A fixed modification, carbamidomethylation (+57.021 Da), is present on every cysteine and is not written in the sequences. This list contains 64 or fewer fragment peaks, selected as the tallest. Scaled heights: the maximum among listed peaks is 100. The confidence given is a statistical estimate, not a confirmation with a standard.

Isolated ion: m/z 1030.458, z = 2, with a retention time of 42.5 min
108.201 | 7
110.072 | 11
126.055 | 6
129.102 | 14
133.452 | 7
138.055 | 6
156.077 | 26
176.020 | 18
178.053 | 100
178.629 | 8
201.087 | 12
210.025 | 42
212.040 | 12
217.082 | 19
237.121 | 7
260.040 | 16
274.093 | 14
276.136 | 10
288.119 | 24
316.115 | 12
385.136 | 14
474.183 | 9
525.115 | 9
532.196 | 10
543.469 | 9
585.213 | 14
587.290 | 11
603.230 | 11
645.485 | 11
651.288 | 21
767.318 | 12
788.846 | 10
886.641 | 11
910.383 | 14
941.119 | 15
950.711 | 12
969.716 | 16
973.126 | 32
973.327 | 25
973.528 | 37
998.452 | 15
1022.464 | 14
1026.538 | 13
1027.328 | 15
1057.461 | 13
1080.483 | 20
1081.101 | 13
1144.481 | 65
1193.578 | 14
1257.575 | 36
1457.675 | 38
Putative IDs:
* SEAEDASLLSFMQGYM(+15.99)KH (good)
PTMs: oxidation on M16
Explained intensity: 38%
Observed mass: 2058.901 Da
Order not shown by the fragments: S1-E2, E4-D5, S7-L8, M12-Q13, G14-K17
Peak annotations:
1144.48  y9
1457.68  y12
1257.58  y10
156.08  y1
288.12  b3
651.29  y5
217.08  b2
998.45  parent-CH4SO++
585.21  b6-H2O
910.38  y7
1193.58  y10-CH4SO
1057.46  y8
316.12  int. AED
587.29  y5-CH4SO
603.23  b6
110.07  immonium H
532.20  b5

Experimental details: Source species: Homo sapiens. The sample: material: serum. The peptides were analyzed without enzymatic digestion. The data come from Q Exactive.